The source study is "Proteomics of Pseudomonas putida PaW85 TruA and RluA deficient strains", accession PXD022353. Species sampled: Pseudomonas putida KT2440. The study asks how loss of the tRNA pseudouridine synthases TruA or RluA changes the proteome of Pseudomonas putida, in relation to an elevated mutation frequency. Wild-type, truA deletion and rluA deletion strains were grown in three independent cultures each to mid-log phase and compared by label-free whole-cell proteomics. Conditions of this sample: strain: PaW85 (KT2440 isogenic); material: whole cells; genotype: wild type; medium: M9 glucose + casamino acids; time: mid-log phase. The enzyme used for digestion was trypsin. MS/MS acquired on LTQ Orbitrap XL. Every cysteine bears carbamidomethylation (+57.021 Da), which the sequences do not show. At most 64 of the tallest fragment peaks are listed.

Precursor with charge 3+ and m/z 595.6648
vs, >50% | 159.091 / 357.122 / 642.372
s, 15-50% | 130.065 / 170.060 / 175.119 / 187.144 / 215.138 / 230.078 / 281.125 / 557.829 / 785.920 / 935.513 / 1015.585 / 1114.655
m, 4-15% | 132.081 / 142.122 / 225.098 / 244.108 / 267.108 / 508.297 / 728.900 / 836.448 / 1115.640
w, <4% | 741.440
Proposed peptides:
1. LTNDNLVDELEKLIR (confidence 0.90)
Precursor mass error: +2.6 ppm
Bonds covered: 6 of 14
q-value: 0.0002
Protein match: 4-hydroxy-3-methylbut-2-en-1-yl diphosphate synthase (flavodoxin) (ispG, Q88PJ7)
Position in protein: 338-352
Labelled peaks: 175.119 (y1) | 187.144 (a2) | 215.138 (b2) | 508.297 (y8²⁺) | 557.829 (y9²⁺) | 728.900 (y12²⁺) | 785.920 (y13²⁺) | 836.448 (y14²⁺) | 1015.585 (y8) | 1114.655 (y9)